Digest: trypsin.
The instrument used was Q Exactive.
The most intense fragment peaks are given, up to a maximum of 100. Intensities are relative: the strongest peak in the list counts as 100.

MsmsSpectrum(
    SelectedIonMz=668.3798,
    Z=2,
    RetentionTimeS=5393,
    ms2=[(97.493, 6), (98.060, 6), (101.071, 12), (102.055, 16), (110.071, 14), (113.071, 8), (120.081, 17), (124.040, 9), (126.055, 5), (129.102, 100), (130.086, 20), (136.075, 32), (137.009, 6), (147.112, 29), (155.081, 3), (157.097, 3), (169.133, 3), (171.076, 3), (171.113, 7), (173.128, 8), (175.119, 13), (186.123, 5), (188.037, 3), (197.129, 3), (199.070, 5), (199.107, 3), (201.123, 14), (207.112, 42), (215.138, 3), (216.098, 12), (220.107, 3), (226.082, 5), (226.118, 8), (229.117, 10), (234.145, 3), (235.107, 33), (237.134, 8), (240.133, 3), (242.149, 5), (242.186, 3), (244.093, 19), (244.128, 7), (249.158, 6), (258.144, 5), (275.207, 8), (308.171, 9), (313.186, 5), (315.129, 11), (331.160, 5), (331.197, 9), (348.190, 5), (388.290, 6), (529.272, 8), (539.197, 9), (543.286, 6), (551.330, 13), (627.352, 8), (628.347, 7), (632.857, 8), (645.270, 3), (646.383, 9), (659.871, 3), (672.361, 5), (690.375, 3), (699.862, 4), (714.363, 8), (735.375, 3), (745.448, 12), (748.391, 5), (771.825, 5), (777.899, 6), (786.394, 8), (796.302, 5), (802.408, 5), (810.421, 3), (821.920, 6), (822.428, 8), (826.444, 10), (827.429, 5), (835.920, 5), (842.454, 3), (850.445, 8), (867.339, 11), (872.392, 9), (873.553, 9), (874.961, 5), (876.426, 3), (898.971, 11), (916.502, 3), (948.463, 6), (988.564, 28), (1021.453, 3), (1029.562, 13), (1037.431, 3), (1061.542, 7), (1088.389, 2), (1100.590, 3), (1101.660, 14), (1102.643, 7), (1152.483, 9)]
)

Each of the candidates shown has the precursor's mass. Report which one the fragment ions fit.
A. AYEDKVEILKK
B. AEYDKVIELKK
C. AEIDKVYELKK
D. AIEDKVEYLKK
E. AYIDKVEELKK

Candidate E.

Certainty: high, 99%
Marked peaks: 129.102 [y_1-H2O] | 207.112 [a_2] | 235.107 [b_2] | 136.075 [imm Y] | 147.112 [y_1] | 988.564 [y_8] | 130.086 [y_1-NH3] | 102.055 [imm E] | 1101.660 [y_9] | 551.330 [y_9++] | 745.448 [y_6] | 646.383 [y_5] | 873.553 [y_7] | 275.207 [y_2] | 632.857 [y_10++] | 1061.542 [b_9] | 948.463 [b_8] | 388.290 [y_3] | 672.361 [b_6-H2O] | 802.408 [b_7-NH3] | 348.190 [b_3] | 690.375 [b_6] | 659.871 [precursor-NH3++]